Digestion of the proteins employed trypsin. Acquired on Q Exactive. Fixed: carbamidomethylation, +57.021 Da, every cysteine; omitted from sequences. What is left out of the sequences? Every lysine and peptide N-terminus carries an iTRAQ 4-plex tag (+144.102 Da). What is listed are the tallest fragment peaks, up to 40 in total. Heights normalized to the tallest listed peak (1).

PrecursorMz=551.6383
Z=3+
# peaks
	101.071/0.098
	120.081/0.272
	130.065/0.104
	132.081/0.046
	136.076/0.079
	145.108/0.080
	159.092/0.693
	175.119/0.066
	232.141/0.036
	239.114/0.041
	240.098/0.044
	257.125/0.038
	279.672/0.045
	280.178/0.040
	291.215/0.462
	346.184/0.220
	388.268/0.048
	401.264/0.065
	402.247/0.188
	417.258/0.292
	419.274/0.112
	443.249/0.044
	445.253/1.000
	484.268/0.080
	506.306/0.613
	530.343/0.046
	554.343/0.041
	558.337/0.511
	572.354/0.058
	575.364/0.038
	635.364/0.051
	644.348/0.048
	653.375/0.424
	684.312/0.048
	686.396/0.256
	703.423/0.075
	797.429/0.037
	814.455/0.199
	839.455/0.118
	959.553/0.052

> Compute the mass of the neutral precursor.
The expression (m/z − 1.00728) × 3 evaluates to 1651.893 Da.

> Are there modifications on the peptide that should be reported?
None to report.

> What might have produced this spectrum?
  SNVIQQWFSQK | 0.99

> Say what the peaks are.
Q immonium at 101.071, F immonium at 120.081, intact tag at 145.108, W immonium at 159.092, b1+ at 232.141, internal-QQ at 257.125, y1+ at 291.215, b2+ at 346.184, y2-H2O+ at 401.264, y2-NH3+ at 402.247, a3+ at 417.258, y2+ at 419.274, b3+ at 445.253, y3+ at 506.306, a4+ at 530.343, b4+ at 558.337, y4-H2O+ at 635.364, y4+ at 653.375, b5+ at 686.396, b6-NH3+ at 797.429, b6+ at 814.455, y5+ at 839.455